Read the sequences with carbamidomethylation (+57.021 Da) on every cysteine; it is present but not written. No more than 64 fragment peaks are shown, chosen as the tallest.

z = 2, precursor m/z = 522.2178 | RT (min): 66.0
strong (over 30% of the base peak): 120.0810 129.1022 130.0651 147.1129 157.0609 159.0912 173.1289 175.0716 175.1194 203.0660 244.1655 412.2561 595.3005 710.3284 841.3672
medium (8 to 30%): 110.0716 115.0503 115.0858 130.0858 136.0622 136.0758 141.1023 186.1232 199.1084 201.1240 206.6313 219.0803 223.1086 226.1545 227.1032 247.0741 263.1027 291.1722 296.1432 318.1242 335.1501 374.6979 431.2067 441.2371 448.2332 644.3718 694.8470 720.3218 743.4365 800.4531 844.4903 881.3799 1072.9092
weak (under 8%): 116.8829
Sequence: SDMDFLCR, 99%
PTMs: only the fixed ones; Monoisotopic mass: 1042.4212 Da; Error: -0.1 ppm; Intensity explained: 38%; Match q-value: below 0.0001; Organism: Cupriavidus metallidurans; Measured neutral mass: 1042.421 Da; Order taken from the database: S1-D2
Matched peaks: y1 +R at 175.1194, y2 +C at 335.1501, y3 +L at 448.2332, y4 +F at 595.3005, y5 +D at 710.3284, y6 +M at 841.3672, b2 +SD at 203.0660, y2-NH3 at 318.1242, y3-NH3 at 431.2067, a2 at 175.0716, imm(F) at 120.0810

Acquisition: Species of origin: Cupriavidus metallidurans CH34. The sample: medium: Tris-buffered mineral salt medium with sodium gluconate. Protease: trypsin. Instrument: Orbitrap Exploris 480; fragmentation: HCD.